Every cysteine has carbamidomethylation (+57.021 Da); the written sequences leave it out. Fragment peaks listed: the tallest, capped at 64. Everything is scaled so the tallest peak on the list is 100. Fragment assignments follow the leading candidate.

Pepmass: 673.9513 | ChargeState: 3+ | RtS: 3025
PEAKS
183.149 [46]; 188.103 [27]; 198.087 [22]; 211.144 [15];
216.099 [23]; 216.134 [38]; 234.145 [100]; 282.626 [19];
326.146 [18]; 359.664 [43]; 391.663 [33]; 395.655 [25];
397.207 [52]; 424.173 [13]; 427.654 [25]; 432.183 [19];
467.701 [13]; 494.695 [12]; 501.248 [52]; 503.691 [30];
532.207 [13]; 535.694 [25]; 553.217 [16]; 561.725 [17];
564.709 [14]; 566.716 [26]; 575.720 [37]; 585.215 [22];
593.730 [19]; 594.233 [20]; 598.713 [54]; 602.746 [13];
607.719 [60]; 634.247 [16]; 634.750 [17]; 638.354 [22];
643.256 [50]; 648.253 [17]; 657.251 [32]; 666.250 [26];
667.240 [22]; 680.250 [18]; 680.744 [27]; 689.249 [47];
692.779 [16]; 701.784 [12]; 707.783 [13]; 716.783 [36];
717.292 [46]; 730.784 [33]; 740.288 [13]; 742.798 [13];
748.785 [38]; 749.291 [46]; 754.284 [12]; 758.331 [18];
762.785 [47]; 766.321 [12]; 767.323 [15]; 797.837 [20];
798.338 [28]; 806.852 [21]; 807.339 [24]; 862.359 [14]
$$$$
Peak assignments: 188.10 = a2; 198.09 = b2-18; 216.10 = b2; 216.13 = y2-18; 234.15 = y2; 326.15 = b3-18; 397.21 = y3; 593.73 = y10-18^2+; 594.23 = y10-17^2+; 602.75 = y10^2+; 798.34 = b7-18
First choice: NTQPIM[+15.9949]DTDGSYFVYSK with a calcium ion in place of two protons (+37.947 Da) (unlocalised)
Conf.: 40%
Other contenders: none found
Precursor neutral mass: 2018.832 Da

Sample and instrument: The peptides result from digestion with trypsin. Mass spectrometer: Q Exactive. Fragmentation method: HCD.